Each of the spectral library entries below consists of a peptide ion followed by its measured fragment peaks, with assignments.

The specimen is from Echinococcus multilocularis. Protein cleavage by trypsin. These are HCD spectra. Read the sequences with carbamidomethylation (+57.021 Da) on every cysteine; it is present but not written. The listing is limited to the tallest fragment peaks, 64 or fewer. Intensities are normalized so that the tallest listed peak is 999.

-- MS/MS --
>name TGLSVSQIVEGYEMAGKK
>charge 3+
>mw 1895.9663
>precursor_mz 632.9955
#Product m/z	relative abundance	Ion
1012.48	999	y(9)
1111.54	996	y(10)
883.43	877	y(8)
216.10	770	int SQ
136.08	763	imm Y
159.08	628	b(2)
159.11	407	int SV-CO
1224.62	320	y(11)
896.39	317
147.11	315	y(1)
534.31	301	y(5)
403.27	300	y(4)
773.42	289
201.12	282	int LS
302.67	282
329.18	280	int SQI
187.11	276	int SV
131.08	264	a(2)
175.12	250
186.12	239	int GK
663.35	217	y(6)
332.23	215	y(3)
384.19	212
341.18	193	b(4)-H2O
416.30	188
143.12	183	int GL-CO
826.41	177	y(7)
886.49	174
229.12	172	int VE
173.13	163	int LS-CO
244.09	147
994.46	145	y(9)-H2O
185.16	140
302.62	140
157.10	137
720.36	137	y(13)++
341.22	136	int QIV
288.20	136
272.16	134	b(3)
655.34	132	b(7)-H2O
673.35	131	b(7)
497.27	130
187.07	124	int EG
251.15	123
289.19	122
515.28	121
579.29	121
428.25	118	int VSQI
767.35	118
315.16	117	int VSQ
774.41	117
402.20	111	int SVSQ
417.24	111
813.41	107	y(15)++
171.11	105	int GL
159.09	104
197.13	101
530.33	100
1439.73	97	y(13)
768.43	97	b(8)-H2O
185.09	96
359.19	96	b(4)
556.27	95	y(10)++
641.36	93
Confidence: secure, 99%

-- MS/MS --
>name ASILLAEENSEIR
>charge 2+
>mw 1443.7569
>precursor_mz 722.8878
#Product m/z	relative abundance	Ion
947.44	999	y(8)
254.15	743	b(3)-H2O
1060.53	643	y(9)
903.44	642
876.40	436	y(7)
175.12	418	y(1)
272.16	395	b(3)
120.08	377
129.10	318
282.18	291
899.54	265
136.08	263
747.36	259	y(6)
331.21	247
169.13	218
1173.61	208	y(10)
143.12	194
288.20	191	y(2)
186.09	191
385.24	190	b(4)
110.07	189
199.18	187	int IL-CO
171.11	185
227.18	184	int IL
898.54	178
618.32	172	y(5)
201.12	171	int SI
367.23	149	b(4)-H2O
158.09	142	y(1)-NH3
215.93	142
244.17	131	a(3)
242.15	123
300.19	117
185.17	111
878.43	103
357.25	102	a(4)
147.11	96
568.35	95
173.13	95	int SI-CO
157.13	93	int LA-CO
217.14	92
296.20	88
102.06	87	imm E
1031.50	85
185.13	84	int LA
763.41	81
325.19	78
219.15	77
302.64	75
141.07	72	b(2)-H2O
314.21	72
1014.45	70
213.16	70
409.28	69
687.46	68
243.11	67
197.13	67
1013.56	65
1114.62	63
101.07	61
215.14	61
229.12	60
340.22	60
159.08	59	b(2)
Confidence: secure, 99%